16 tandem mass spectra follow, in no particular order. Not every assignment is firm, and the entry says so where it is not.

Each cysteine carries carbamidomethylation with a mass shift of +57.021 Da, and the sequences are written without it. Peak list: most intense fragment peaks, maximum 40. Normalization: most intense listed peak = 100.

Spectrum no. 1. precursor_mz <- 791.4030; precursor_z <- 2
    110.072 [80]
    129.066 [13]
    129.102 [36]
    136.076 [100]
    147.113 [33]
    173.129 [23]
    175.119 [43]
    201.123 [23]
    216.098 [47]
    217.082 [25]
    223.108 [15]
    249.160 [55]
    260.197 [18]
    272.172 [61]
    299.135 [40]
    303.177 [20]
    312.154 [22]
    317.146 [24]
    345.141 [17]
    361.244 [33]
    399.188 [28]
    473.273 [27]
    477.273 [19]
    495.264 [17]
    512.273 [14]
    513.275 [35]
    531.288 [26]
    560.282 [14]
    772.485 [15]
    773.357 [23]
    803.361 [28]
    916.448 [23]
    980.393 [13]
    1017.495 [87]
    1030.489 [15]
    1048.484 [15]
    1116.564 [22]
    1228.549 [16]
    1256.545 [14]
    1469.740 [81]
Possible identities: unidentified

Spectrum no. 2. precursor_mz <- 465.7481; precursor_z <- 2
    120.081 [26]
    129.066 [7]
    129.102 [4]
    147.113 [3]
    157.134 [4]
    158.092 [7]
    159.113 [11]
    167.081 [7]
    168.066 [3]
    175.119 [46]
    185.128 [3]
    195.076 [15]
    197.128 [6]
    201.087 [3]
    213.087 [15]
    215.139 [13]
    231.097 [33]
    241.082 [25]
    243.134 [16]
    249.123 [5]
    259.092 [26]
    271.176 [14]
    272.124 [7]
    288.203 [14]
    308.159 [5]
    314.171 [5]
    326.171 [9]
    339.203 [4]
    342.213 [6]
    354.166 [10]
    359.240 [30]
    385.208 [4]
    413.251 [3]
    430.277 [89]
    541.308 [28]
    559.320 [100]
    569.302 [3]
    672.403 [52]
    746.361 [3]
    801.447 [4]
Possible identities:
* EEIEAAIR	99%
Assigned peaks: 175.119 = y1; 288.203 = y2; 359.240 = y3; 430.277 = y4; 559.320 = y5; 672.403 = y6; 801.447 = y7; 259.092 = b2; 158.092 = y1-NH3; 271.176 = y2-NH3; 342.213 = y3-NH3; 413.251 = y4-NH3; 541.308 = y5-H2O; 241.082 = b2-H2O; 354.166 = b3-H2O; 231.097 = a2; 157.134 = internal AI-CO; 185.128 = internal AI; 201.087 = internal EA; 215.139 = internal EI-CO; 243.134 = internal EI; 272.124 = internal EAA; 314.171 = internal IEA; 385.208 = internal IEAA

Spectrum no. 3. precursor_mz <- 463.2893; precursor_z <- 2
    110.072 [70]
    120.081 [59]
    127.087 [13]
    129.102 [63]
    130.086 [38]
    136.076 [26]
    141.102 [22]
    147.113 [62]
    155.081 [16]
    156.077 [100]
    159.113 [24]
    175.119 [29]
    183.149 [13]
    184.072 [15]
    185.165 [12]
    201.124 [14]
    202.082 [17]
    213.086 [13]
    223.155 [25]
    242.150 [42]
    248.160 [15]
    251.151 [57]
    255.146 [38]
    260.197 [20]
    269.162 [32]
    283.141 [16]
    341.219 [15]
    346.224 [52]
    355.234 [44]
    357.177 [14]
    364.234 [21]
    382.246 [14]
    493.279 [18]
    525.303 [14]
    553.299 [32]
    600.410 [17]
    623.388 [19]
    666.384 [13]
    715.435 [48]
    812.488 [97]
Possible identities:
* EPVLNILK	65%
Assigned peaks: 147.113 = y1; 260.197 = y2; 600.410 = y5; 553.299 = b5; 666.384 = b6; 129.102 = y1-H2O; 130.086 = y1-NH3; 525.303 = a5

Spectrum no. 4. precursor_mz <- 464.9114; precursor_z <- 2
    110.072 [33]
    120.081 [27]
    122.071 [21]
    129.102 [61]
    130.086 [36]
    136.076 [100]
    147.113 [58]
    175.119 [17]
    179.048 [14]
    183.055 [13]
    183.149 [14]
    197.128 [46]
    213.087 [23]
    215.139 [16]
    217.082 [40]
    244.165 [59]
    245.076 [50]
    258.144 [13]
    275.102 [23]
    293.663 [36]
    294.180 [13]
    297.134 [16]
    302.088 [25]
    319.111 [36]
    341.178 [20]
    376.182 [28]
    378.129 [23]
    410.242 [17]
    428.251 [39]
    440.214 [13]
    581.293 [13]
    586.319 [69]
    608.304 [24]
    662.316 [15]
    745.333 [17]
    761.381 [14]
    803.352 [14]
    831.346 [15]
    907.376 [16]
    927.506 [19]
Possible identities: no peptide assigned

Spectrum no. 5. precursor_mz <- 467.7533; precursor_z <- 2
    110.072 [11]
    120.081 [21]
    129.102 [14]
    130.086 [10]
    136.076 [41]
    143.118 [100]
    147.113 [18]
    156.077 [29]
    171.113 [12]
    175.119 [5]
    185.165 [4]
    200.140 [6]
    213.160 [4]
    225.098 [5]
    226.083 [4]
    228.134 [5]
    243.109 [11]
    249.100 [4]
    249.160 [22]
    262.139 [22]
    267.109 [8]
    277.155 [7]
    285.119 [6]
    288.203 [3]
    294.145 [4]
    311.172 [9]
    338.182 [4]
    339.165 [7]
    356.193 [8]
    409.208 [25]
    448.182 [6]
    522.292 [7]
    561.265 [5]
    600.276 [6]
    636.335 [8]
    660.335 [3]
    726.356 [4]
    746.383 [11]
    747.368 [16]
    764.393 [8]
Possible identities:
* GIQNIFDK	98%
Assigned peaks: 147.113 = y1; 262.139 = y2; 409.208 = y3; 522.292 = y4; 636.335 = y5; 764.393 = y6; 171.113 = b2; 129.102 = y1-H2O; 130.086 = y1-NH3; 746.383 = y6-H2O; 747.368 = y6-NH3; 143.118 = a2; 200.140 = internal NI-CO; 228.134 = internal NI; 243.109 = internal QN; 356.193 = internal IQN; 120.081 = immonium F

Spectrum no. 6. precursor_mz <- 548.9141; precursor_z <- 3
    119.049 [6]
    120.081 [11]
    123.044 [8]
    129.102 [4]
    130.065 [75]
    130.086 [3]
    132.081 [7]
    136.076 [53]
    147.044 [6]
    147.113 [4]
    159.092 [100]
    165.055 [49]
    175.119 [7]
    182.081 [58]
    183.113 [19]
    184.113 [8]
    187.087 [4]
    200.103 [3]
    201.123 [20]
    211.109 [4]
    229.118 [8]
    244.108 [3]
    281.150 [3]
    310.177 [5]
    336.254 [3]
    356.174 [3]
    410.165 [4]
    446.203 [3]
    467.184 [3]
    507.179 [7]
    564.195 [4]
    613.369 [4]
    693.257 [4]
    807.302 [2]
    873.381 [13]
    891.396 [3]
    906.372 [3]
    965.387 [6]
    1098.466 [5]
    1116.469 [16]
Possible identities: no confident match

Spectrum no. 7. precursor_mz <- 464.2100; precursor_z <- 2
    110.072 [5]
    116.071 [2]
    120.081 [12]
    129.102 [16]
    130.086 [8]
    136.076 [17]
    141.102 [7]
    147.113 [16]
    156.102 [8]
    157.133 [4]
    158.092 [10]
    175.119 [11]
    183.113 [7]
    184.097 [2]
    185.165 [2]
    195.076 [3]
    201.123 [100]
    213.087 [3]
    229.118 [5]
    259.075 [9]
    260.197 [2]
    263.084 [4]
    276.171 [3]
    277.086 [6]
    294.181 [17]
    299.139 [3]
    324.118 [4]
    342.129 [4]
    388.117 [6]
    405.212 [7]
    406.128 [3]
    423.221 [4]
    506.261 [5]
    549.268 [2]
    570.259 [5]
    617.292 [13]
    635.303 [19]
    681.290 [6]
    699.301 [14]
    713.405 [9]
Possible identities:
* DIEM[Oxidation]EFK	95%
Assigned peaks: 147.113 = y1; 294.181 = y2; 423.221 = y3; 570.259 = y4; 699.301 = y5; 229.118 = b2; 129.102 = y1-H2O; 130.086 = y1-NH3; 276.171 = y2-H2O; 405.212 = y3-H2O; 506.261 = y4-CH4SO; 635.303 = y5-CH4SO; 681.290 = y5-H2O; 201.123 = a2; 259.075 = internal EM[Oxidation]-H2O; 277.086 = internal EM[Oxidation]; 388.117 = internal EM[Oxidation]E-H2O; 406.128 = internal EM[Oxidation]E; 120.081 = immonium F

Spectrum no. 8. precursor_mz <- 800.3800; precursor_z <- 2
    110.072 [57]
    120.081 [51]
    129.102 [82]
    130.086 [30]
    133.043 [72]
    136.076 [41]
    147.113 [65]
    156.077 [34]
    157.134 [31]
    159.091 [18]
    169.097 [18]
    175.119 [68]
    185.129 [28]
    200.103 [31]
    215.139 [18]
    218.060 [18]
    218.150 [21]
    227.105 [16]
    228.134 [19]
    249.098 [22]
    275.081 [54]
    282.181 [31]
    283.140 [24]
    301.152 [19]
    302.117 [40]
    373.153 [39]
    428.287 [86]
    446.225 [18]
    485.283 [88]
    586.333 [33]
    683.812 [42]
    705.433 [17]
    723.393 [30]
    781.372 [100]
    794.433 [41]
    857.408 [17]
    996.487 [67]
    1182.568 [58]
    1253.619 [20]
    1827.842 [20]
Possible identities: unidentified

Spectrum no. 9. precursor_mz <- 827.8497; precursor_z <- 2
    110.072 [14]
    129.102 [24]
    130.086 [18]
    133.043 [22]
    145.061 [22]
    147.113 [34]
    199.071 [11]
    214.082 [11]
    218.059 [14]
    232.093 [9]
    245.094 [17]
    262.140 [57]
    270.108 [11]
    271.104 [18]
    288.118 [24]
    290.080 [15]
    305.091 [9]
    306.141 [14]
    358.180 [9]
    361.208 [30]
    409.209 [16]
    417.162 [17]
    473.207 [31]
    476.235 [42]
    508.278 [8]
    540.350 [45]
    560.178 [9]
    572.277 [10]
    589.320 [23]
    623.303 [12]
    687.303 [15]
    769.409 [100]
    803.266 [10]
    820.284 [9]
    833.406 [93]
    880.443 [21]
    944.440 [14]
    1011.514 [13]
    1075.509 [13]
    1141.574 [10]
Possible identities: unknown

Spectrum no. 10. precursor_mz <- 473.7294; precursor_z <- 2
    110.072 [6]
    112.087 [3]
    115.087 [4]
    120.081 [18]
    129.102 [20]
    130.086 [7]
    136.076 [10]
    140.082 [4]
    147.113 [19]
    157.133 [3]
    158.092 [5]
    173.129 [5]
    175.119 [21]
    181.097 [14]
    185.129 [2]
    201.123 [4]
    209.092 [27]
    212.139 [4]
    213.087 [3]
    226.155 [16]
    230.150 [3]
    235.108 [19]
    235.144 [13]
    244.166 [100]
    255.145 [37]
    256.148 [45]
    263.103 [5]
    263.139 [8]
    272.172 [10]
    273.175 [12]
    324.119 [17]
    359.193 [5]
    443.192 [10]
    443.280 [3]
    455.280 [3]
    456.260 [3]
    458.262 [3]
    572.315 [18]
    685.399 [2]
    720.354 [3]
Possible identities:
* EPDFVDPK	95%
Assigned peaks: 147.113 = y1; 244.166 = y2; 359.193 = y3; 458.262 = y4; 720.354 = y6; 129.102 = y1-H2O; 130.086 = y1-NH3; 226.155 = y2-H2O; 209.092 = b2-H2O; 324.119 = b3-H2O; 120.081 = immonium F

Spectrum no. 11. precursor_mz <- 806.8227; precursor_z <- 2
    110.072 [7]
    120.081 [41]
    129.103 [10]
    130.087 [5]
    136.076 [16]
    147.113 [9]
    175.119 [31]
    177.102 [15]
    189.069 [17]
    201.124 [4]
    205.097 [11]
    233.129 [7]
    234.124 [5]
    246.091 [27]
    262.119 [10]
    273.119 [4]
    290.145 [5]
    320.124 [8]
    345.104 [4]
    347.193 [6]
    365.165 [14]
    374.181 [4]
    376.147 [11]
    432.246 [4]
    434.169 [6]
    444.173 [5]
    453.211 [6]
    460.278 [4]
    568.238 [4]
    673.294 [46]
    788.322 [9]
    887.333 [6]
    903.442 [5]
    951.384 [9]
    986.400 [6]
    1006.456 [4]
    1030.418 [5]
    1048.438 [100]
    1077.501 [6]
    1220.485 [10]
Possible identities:
* KCM[Oxidation]EPQCTEEER	75%
Assigned peaks: 175.119 = y1; 951.384 = y7; 1048.438 = y8; 1030.418 = y8-H2O

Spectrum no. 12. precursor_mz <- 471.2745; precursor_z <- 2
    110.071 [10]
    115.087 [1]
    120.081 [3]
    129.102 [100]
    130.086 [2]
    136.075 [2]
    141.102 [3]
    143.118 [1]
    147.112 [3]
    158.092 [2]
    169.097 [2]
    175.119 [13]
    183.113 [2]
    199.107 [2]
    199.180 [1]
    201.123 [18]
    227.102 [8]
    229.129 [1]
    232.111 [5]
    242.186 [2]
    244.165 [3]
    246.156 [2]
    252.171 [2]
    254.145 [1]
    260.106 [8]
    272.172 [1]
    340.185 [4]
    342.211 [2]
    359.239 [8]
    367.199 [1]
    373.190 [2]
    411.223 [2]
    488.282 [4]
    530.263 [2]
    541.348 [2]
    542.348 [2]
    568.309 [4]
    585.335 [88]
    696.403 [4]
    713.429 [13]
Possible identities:
* DLKPEIAR	98%
Assigned peaks: 175.119 = y1; 246.156 = y2; 359.239 = y3; 488.282 = y4; 585.335 = y5; 713.429 = y6; 158.092 = y1-NH3; 229.129 = y2-NH3; 342.211 = y3-NH3; 568.309 = y5-NH3; 340.185 = b3-NH3; 201.123 = a2; 199.107 = internal PE-CO; 227.102 = internal PE; 242.186 = internal LK; 411.223 = internal PEIA

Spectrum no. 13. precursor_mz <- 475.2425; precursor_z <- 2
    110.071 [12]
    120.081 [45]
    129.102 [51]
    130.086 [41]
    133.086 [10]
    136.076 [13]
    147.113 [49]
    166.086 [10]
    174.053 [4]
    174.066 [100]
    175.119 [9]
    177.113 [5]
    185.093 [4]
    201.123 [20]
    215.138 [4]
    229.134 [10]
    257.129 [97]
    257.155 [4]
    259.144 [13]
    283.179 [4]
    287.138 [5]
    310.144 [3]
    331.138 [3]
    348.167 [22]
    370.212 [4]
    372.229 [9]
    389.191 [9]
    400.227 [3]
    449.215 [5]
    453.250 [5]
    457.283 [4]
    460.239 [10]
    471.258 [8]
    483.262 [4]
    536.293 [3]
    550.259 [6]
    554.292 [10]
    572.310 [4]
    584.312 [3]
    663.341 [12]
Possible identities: no confident match

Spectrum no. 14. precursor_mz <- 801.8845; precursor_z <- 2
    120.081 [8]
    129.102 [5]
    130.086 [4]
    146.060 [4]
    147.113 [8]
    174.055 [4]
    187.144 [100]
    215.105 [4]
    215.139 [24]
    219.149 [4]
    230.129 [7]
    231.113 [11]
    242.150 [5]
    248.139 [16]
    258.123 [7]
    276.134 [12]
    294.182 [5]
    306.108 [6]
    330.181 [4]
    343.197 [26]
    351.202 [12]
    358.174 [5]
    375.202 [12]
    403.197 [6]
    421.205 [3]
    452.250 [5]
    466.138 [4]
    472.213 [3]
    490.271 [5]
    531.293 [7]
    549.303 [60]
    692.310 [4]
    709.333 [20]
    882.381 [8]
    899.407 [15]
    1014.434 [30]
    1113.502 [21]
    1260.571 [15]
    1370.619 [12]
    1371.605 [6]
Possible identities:
* ITQDNIWQM[Oxidation]FYK	60%
Assigned peaks: 147.113 = y1; 1260.571 = y9; 215.139 = b2; 343.197 = b3; 129.102 = y1-H2O; 130.086 = y1-NH3; 1370.619 = y10-H2O; 1371.605 = y10-NH3; 187.144 = a2; 120.081 = immonium F

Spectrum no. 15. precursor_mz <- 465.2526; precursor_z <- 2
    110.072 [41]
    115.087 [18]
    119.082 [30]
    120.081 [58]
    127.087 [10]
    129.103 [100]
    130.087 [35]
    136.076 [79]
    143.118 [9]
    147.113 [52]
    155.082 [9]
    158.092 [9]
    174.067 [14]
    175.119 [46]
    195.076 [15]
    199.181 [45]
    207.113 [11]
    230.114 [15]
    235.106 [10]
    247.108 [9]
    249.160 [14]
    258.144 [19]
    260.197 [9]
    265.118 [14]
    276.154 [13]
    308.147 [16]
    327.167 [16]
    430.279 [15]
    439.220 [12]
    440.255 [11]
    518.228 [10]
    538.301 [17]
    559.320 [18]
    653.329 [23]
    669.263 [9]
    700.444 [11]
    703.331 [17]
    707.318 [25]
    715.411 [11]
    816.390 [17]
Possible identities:
* LIYTYEK	70%
Assigned peaks: 147.113 = y1; 276.154 = y2; 439.220 = y3; 703.331 = y5; 129.103 = y1-H2O; 130.087 = y1-NH3; 258.144 = y2-H2O; 199.181 = a2; 136.076 = immonium Y

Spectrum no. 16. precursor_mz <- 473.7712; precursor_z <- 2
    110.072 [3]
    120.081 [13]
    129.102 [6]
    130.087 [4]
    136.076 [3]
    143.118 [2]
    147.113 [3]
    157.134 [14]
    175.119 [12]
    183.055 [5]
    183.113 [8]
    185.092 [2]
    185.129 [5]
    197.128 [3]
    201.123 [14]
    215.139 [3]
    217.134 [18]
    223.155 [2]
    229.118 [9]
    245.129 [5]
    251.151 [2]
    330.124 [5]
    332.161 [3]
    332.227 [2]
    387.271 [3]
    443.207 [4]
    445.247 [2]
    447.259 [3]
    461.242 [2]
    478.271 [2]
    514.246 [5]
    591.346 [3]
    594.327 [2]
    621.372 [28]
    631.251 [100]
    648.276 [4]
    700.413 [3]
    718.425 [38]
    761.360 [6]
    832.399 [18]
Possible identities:
* LDPFSLVR	60%
Assigned peaks: 175.119 = y1; 387.271 = y3; 621.372 = y5; 718.425 = y6; 229.118 = b2; 700.413 = y6-H2O; 201.123 = a2; 332.161 = internal PFS; 445.247 = internal PFSL; 447.259 = internal FSLV; 120.081 = immonium F

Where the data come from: Species in the dataset: Spodoptera frugiperda and Trichoplusia ni. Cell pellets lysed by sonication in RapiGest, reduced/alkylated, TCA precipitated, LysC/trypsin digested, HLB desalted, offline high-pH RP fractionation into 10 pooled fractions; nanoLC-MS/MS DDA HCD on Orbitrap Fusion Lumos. Digestion protease: trypsin. Where isotope peaks gave a fragment's charge, it was converted to its singly charged m/z.